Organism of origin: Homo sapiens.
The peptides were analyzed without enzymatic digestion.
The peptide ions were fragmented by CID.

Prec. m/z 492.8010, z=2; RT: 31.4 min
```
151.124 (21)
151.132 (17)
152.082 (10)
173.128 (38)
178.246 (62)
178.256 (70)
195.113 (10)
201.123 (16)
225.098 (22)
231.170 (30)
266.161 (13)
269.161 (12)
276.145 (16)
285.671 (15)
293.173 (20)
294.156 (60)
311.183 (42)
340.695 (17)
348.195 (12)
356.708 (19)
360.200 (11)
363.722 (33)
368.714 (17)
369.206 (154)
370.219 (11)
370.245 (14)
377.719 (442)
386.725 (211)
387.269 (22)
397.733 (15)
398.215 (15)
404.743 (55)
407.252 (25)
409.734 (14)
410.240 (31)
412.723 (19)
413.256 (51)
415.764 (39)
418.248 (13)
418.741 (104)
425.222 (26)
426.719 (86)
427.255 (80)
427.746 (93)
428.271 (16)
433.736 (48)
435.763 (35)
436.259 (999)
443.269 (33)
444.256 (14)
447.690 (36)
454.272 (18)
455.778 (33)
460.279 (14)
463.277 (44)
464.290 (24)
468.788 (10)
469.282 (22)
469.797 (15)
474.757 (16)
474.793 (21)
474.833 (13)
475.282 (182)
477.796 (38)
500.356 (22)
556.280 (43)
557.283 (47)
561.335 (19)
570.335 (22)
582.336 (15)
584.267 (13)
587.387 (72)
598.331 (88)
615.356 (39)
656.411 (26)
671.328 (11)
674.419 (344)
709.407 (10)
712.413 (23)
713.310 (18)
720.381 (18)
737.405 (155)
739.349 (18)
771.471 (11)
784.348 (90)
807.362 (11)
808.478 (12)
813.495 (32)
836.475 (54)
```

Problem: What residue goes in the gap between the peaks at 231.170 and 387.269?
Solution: The two peaks differ by 156.099; this matches arginine (R), residue mass 156.101.

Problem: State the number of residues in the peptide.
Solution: Number of residues: 9.

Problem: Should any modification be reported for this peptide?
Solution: None.

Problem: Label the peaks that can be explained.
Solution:
231.170 y2
387.269 y3
500.356 y4
587.387 y5
674.419 y6
415.764 y7 2+
464.290 y8 2+
311.183 b3
398.215 b4
598.331 b6
377.719 b7 2+
427.255 b8 2+
370.245 y3-NH3
656.411 y6-H2O
813.495 y7-NH3
407.252 y7-NH3 2+
455.778 y8-NH3 2+
293.173 b3-H2O
294.156 b3-NH3
737.405 b7-NH3
368.714 b7-H2O 2+
369.206 b7-NH3 2+
836.475 b8-NH3
418.248 b8-H2O 2+
418.741 b8-NH3 2+
370.219 a4
570.335 a6
444.256 int. RSSL

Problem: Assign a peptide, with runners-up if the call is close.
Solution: GPRSSLRVL
Est. probability: 99%